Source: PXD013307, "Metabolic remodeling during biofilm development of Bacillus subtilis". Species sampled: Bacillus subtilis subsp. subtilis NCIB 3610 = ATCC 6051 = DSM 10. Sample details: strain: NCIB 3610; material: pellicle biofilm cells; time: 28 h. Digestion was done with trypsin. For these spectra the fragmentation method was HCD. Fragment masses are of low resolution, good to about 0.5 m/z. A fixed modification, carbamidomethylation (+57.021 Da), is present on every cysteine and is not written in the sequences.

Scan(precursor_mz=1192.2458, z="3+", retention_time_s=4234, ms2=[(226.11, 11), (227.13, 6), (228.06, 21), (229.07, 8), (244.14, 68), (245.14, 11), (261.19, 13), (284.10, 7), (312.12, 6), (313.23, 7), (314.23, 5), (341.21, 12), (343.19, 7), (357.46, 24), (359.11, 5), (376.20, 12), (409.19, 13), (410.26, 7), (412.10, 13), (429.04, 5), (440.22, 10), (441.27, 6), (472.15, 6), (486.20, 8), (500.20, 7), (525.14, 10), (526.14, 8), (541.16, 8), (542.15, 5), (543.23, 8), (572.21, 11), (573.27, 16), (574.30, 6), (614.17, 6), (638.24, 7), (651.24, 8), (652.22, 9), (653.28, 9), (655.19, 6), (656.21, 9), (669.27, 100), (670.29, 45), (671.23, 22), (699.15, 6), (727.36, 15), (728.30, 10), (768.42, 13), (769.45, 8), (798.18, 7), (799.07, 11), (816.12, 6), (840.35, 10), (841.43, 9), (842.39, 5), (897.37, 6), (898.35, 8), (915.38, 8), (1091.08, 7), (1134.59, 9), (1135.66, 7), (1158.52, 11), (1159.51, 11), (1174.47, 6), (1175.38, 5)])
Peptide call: DQPVSQIYQVSTMTSLLDGVYDGDFELSEIPK (very likely)
Mods: none
Molecular formula: C158H244N36O56S
Theoretical neutral mass: 3573.7073 Da
Mass error: +2.3 ppm
Explained intensity: 26%
Bonds covered: 8 of 31
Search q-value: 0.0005
Protein: Alpha-acetolactate decarboxylase (alsD, Q04777)
Position in protein: 16-47
Fragment assignments: y2 or b2 = 244.14, y5 = 573.27, b7 = 768.42, b3 = 341.21, b10 = 1158.52, b2-18 or y2-18 = 226.11, b4 = 440.22, y10 = 1134.59, y4 = 486.20, b7 13C = 769.45, y10 13C = 1135.66, a3 = 313.23, b6-17 = 638.24, b6 = 655.19, y5 13C = 574.30